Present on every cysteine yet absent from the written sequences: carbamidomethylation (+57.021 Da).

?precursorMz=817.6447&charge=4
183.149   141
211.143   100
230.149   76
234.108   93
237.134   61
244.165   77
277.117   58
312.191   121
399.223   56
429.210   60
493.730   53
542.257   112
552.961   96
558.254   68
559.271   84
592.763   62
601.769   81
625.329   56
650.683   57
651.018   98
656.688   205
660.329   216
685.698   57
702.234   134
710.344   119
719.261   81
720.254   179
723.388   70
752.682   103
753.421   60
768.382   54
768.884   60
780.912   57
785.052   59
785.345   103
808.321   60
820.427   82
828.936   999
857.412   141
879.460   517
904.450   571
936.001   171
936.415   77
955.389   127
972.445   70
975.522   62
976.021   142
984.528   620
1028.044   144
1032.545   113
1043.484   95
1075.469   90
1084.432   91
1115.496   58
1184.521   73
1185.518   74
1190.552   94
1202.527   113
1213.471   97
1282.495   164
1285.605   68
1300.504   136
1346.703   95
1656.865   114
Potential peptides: {"TKNES(ph)PAFEESPLTPNVSNLKPFPSQSNK": 0.95, "T(ph)KNESPAFEESPLTPNVSNLKPFPSQSNK": 0.05}
These differ only in where the modification sits.
PTMs: phosphorylation on S5 | Monoisotopic mass: 3266.5497 Da | Precursor error: +0.0 ppm | Matched intensity: 78% | Measured neutral mass: 3266.550 Da
Peak annotations (top candidate): 660.329 (y6), 904.450 (y8), 1032.545 (y9), 1346.703 (y12), 723.388 (y13^2+), 1656.865 (y15), 828.936 (y15^2+), 552.961 (y15^3+), 879.460 (y16^2+), 936.001 (y17^2+), 984.528 (y18^2+), 656.688 (y18^3+), 1028.044 (y19^2+), 685.698 (y19^3+), 230.149 (b2), 808.321 (b7), 955.389 (b8), 1084.432 (b9), 1213.471 (b10), 1300.504 (b11), 820.427 (y15-NH3^2+), 975.522 (y18-H2O^2+), 976.021 (y18-NH3^2+), 542.257 (b5-H3PO4), 720.254 (b6-NH3), 710.344 (b7-H3PO4), 857.412 (b8-H3PO4), 429.210 (b8-H3PO4^2+), 493.730 (b9-H3PO4^2+), 1115.496 (b10-H3PO4), 558.254 (b10-H3PO4^2+), 1202.527 (b11-H3PO4), 1282.495 (b11-H2O), 601.769 (b11-H3PO4^2+), 183.149 (internal-PL-CO), 211.143 (internal-PL), 277.117 (internal-FE), 312.191 (internal-PLT), 399.223 (internal-SPLT), 625.329 (internal-PNVSNL)

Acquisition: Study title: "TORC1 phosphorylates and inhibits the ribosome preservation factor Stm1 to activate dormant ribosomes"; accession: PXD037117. Species in the dataset: Saccharomyces cerevisiae and Homo sapiens. Experimental condition: extract: phosphopeptides (Fe(III)-IMAC enrichment). These spectra were measured on Orbitrap Fusion Lumos.